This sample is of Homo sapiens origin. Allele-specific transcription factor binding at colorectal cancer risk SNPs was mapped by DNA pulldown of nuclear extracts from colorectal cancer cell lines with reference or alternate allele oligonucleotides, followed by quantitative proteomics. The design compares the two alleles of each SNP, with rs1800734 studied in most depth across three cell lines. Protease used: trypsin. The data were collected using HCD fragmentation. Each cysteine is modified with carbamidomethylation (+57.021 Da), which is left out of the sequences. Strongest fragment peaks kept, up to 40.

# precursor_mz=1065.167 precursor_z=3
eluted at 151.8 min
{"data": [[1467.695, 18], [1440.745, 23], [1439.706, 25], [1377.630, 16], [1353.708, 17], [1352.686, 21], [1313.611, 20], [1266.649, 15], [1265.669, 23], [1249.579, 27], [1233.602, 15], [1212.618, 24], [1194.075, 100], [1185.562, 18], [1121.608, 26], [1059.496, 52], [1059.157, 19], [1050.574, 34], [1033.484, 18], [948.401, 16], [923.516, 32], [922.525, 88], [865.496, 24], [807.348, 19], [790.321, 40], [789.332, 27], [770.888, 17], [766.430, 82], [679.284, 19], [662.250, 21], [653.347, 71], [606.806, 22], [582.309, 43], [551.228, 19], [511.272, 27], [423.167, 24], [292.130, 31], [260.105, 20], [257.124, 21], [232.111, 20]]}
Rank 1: QMYQQQPEEYKDWSSGSAQGVIAAAQHR - confident, 99%
Formula: C137H205N41O46S
Theoretical neutral mass: 3192.4683 Da
From protein: Transcription factor 20 (TCF20, Q9UGU0)
Species: Homo sapiens
Identified fragments: [(232.11, "a2"), (257.12, "int. QQ"), (260.11, "b2"), (292.13, "int. YQ"), (423.17, "b3"), (511.27, "y4"), (551.23, "b4"), (582.31, "y5"), (653.35, "y6"), (662.25, "b5-NH3"), (679.28, "b5"), (766.43, "y7"), (789.33, "b6-H2O"), (790.32, "b6-NH3"), (807.35, "b6"), (865.50, "y8"), (922.53, "y9"), (1050.57, "y10"), (1059.16, "p-H2O³⁺"), (1059.50, "p-NH3³⁺"), (1121.61, "y11"), (1185.56, "y22-NH3²⁺"), (1194.08, "y22²⁺"), (1249.58, "y23-NH3²⁺"), (1265.67, "y13"), (1313.61, "y24-NH3²⁺"), (1352.69, "y14"), (1377.63, "b25²⁺"), (1439.71, "y15"), (1467.70, "y26²⁺")]